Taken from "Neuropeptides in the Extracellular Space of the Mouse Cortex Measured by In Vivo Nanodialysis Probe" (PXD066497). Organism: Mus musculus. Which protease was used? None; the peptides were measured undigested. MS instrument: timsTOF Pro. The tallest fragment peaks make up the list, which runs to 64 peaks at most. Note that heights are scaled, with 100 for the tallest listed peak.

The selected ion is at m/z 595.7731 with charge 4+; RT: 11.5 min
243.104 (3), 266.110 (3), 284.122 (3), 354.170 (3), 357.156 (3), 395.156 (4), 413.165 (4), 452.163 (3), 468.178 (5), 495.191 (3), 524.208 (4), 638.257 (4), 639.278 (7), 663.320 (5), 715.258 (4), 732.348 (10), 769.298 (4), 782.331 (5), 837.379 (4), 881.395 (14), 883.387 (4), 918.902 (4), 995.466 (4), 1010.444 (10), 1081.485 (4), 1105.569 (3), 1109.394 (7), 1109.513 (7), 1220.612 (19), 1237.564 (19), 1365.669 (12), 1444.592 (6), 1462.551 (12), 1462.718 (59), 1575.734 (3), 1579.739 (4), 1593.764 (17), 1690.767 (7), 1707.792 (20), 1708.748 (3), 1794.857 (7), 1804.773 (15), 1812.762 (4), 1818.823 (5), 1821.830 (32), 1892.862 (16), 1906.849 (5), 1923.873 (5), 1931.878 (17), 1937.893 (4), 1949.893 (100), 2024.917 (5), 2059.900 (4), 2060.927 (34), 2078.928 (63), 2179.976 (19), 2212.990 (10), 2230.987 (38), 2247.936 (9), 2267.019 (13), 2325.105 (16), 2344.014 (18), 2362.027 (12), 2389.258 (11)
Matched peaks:
mz,ion
243.10,y2
495.19,y4
782.33,y6
881.40,y7
1010.44,y8
1109.51,y9
1237.56,y10
1365.67,y11
1462.72,y12
1593.76,y13
1707.79,y14
1821.83,y15
1892.86,y16
1949.89,y17
2078.93,y18
2179.98,y19
2267.02,y20
1575.73,y13-18
1690.77,y14-17
1931.88,y17-18
2060.93,y18-18
1081.49,y19-18^2
284.12,b3-18
413.17,b4-18
769.30,b8-18
Assignment: (ac)-ASTEGANNMPKQVEVRMHDSH (very high)
PTMs: acetylation on the N-terminus
Molecular formula: C96H154N32O35S2
Precursor error: -2.6 ppm
Matched intensity: 63%
Cleavages seen: 17 of 20
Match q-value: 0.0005
Protein: Excitatory amino acid transporter 2 (Slc1a2, P43006)
Species: Mus musculus